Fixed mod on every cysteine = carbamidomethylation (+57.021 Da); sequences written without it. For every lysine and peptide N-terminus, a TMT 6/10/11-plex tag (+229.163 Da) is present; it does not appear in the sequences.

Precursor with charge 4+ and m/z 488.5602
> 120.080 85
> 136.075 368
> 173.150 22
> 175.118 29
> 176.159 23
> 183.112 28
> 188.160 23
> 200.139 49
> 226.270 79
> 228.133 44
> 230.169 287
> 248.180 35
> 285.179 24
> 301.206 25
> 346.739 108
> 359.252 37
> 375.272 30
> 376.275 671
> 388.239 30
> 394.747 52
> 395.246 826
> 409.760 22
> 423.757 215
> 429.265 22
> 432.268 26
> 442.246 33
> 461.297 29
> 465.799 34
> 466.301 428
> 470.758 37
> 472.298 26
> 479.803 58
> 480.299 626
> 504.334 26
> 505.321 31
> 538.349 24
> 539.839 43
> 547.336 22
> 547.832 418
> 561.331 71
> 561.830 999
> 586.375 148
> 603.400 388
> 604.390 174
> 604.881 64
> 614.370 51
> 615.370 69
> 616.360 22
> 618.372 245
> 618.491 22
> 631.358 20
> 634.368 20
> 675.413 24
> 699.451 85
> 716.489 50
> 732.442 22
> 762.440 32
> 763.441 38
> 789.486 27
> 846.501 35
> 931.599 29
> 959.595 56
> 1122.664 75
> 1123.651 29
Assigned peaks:
b(6)²⁺	561.830
b(3)²⁺	395.246
y(1)	376.275
b(5)²⁺	480.299
y(3)	603.400
immonium Y	136.075
whole tag	230.169
b(7)²⁺	618.372
b(4)²⁺	423.757
y(3)-NH3	586.375
b(6)	1122.664
b(5)	959.595
y(4)	716.489
internal-IN-CO	200.139
internal-IN	228.133
y(1)-NH3	359.252
b(4)	846.501
a(5)	931.599
b(3)	789.486
Top candidate: KSDGIYIINLK (0.99)
Modifications: only the fixed ones
Formula: C82[13C]12H158N17[15N]3O23
Error: -0.3 ppm
Intensity explained: 66%
Bond coverage: 7 of 10

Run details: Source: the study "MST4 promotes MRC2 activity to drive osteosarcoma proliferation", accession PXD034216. The analysed material came from Homo sapiens. Conditions of this sample: strain: SaOS-2; material: osteosarcoma cells; tmt mix: MST4 overexpression and empty vector control, three replicates each. Proteins were cut into peptides with trypsin. Mass spectrometer Orbitrap Fusion, fragmentation HCD.